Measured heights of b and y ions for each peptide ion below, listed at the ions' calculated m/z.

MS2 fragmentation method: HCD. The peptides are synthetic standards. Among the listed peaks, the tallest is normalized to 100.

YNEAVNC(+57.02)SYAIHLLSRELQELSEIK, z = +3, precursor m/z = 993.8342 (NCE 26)
147.113/7 = y1
260.197/8 = y2
278.114/33 = b2
407.156/23 = b3
476.271/3 = y4
478.193/25 = b4
577.262/10 = b5
666.362/2 = y11²⁺
691.305/2 = b6
718.398/3 = y6
722.904/4 = y12²⁺
779.446/3 = y13²⁺
847.975/7 = y14²⁺
904.517/5 = y15²⁺
940.036/7 = y16²⁺
1021.568/8 = y17²⁺
1065.084/17 = y18²⁺
1145.099/25 = y19²⁺
1202.120/100 = y20²⁺
1251.655/39 = y21²⁺
1287.173/24 = y22²⁺
1351.695/18 = y23²⁺
1360.653/3 = b23²⁺
1444.801/2 = y12

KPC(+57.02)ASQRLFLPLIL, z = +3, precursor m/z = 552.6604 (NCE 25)
132.102/14 = y1
226.155/1 = b2
245.186/7 = y2
455.323/1 = y4
544.787/1 = b9²⁺
601.329/16 = b10²⁺
649.856/2 = b11²⁺
706.398/100 = b12²⁺
762.940/49 = b13²⁺
1201.651/1 = b10

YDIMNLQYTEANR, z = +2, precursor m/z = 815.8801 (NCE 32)
175.119/16 = y1
279.098/58 = b2
289.162/7 = y2
360.199/21 = y3
392.182/35 = b3
489.242/13 = y4
523.222/6 = b4
590.289/36 = y5
637.265/5 = b5
676.835/1 = y11²⁺
750.349/7 = b6
753.353/78 = y6
881.411/100 = y7
994.495/55 = y8
1108.538/87 = y9
1239.579/66 = y10
1352.663/8 = y11
1467.690/4 = y12

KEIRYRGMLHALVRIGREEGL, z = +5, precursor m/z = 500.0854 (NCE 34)
132.102/11 = y1
189.123/5 = y2
258.145/1 = b2
343.533/1 = y9³⁺
345.524/1 = b8³⁺
371.229/1 = b3
387.211/1 = y7²⁺
404.907/1 = y11³⁺
423.751/1 = b6²⁺
428.905/14 = b10³⁺
450.593/12 = y12³⁺
452.584/2 = b11³⁺
465.262/2 = y8²⁺
490.278/3 = b12³⁺
514.796/27 = y9²⁺
517.782/6 = b8²⁺
571.338/51 = y10²⁺
574.324/27 = b9²⁺
575.335/6 = b14³⁺
606.857/100 = y11²⁺
642.853/12 = b10²⁺
657.363/1 = y17³⁺
660.331/2 = y6
675.386/8 = y12²⁺
678.372/3 = b11²⁺
731.928/1 = y13²⁺
773.415/3 = y7
903.516/1 = b7

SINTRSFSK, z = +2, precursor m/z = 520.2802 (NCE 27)
147.113/22 = y1
201.123/27 = b2
234.145/22 = y2
315.166/5 = b3
363.201/2 = y6²⁺
381.213/3 = y3
420.222/39 = y7²⁺
468.245/7 = y4
476.764/15 = y8²⁺
572.315/7 = b5
624.346/5 = y5
659.347/4 = b6
725.394/17 = y6
806.416/27 = b7
839.437/100 = y7
893.448/38 = b8

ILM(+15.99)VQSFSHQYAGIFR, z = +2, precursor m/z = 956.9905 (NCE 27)
175.119/20 = y1
227.175/29 = b2
322.187/24 = y2
374.211/81 = b3
473.279/28 = b4
492.293/40 = y4
563.330/17 = y5
601.338/15 = b5
720.855/19 = y12²⁺
726.393/43 = y6
770.389/47 = y13²⁺
843.906/92 = y14²⁺
854.452/43 = y7
900.448/43 = y15²⁺
991.511/55 = y8
1078.543/100 = y9
1225.611/60 = y10
1312.643/92 = y11
1350.651/14 = b11
1421.688/16 = b12
1440.702/67 = y12
1539.770/36 = y13
1591.794/15 = b14

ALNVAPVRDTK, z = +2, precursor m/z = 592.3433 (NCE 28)
147.113/16 = y1
185.128/15 = b2
248.160/40 = y2
299.171/51 = b3
393.727/4 = y7²⁺
398.240/25 = b4
443.261/4 = y8²⁺
469.277/9 = b5
500.283/39 = y9²⁺
715.410/100 = y6
786.447/83 = y7
885.515/26 = y8
936.526/34 = b9
999.558/26 = y9

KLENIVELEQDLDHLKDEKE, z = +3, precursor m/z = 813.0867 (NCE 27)
148.060/45 = y1
242.186/41 = b2
276.155/85 = y2
371.229/38 = b3
405.198/96 = y3
413.737/9 = b7²⁺
449.735/85 = y7²⁺
470.279/14 = b8²⁺
485.272/8 = b4
507.249/16 = y8²⁺
520.225/41 = y4
563.791/47 = y9²⁺
598.356/60 = b5
621.304/12 = y10²⁺
648.320/53 = y5
685.333/25 = y11²⁺
697.424/44 = b6
749.855/18 = y12²⁺
761.404/34 = y6
770.399/35 = b13²⁺
806.397/31 = y13²⁺
826.467/58 = b7
838.928/30 = b14²⁺
870.918/33 = y14²⁺
895.470/22 = b15²⁺
898.463/40 = y7
920.452/100 = y15²⁺
939.551/25 = b8
959.518/28 = b16²⁺
976.994/24 = y16²⁺
1013.490/28 = y8
1017.031/73 = b17²⁺
1034.016/38 = y17²⁺
1068.594/31 = b9
1081.552/61 = b18²⁺
1098.537/76 = y18²⁺
1126.574/13 = y9
1145.600/7 = b19²⁺
1155.079/54 = y19²⁺
1241.601/18 = y10
1311.679/14 = b11

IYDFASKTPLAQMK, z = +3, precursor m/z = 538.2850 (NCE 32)
136.075/100 = immonium Y
147.113/46 = y1
277.155/20 = b2
278.153/23 = y2
344.197/15 = y6²⁺
392.182/13 = b3
406.212/9 = y3
477.249/24 = y4
502.284/6 = y9²⁺
537.802/12 = y10²⁺
590.333/10 = y5
611.337/31 = y11²⁺
668.850/64 = y12²⁺
687.386/88 = y6
750.382/65 = y13²⁺
788.433/45 = y7
916.528/14 = y8
926.462/5 = b8
1003.560/25 = y9
1074.598/10 = y10

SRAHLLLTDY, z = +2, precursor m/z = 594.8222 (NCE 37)
182.081/33 = y1
244.140/4 = b2
283.164/66 = b5²⁺
297.108/22 = y2
315.178/4 = b3
339.706/42 = b6²⁺
396.248/10 = b7²⁺
398.156/4 = y3
452.236/97 = b4
504.285/3 = b9²⁺
565.320/100 = b5
678.405/79 = b6
791.489/22 = b7
892.536/3 = b8
1007.563/14 = b9